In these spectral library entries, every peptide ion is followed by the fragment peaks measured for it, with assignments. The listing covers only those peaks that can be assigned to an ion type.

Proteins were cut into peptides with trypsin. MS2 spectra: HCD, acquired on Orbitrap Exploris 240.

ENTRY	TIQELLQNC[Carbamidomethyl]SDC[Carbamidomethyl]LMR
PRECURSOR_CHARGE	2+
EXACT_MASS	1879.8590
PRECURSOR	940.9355
M/Z,relative abundance,Ion
101.071,78.0,imm Q
175.119,49.7,y1
187.144,100.0,a2
215.138,44.1,b2
343.196,47.9,b3
371.191,62.9,int(IQE)
472.241,38.2,b4
579.276,66.8,y4
1055.416,89.1,y8
1183.479,69.9,y9
1296.539,87.6,y10
ID confidence: 99%